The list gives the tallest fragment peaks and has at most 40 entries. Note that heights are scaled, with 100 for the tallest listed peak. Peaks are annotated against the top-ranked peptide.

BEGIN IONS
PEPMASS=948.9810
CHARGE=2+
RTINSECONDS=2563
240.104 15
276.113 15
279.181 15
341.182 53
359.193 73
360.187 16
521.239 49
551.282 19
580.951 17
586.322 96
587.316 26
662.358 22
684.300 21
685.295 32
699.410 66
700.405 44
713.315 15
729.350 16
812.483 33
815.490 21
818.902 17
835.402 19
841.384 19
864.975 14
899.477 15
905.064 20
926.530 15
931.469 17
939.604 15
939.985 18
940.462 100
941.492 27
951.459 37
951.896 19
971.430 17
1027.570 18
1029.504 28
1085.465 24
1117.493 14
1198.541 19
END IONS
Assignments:
ion	m/z
precursor-NH3^2+	940.46
b(5)	586.32
b(3)	359.19
b(6)	699.41
b(3)-H2O	341.18
y(5)	521.24
b(7)	812.48
y(9)	1085.47
y(6)	684.30
y(10)	1198.54
precursor-H2O^2+	939.99
b(9)	1027.57
y(8)	971.43
b(8)	926.53
Candidates, best first:
1. TKEQVILNTWYGGEMK [99%]
Molecular formula: C85H133N21O26S
Monoisotopic mass: 1895.9451 Da
Cleavages seen: 8 of 15
From protein: Phosphoenolpyruvate carboxykinase (ATP) (pckA, A0A5C6KYV7)
Location: 191-206
Taxon: Phocaeicola dorei
Observed mass: 1895.947 Da
Order not shown by the fragments: T1-E3, Q4-V5, G12-K16

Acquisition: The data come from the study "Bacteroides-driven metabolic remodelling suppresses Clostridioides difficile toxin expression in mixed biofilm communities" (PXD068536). The biological material was derived from Phocaeicola dorei CL02T00C15. Conditions of this sample: strain: CL02T00C15; medium: SAB+ broth. Protein cleavage by trypsin. The mass spectrometer was timsTOF Pro.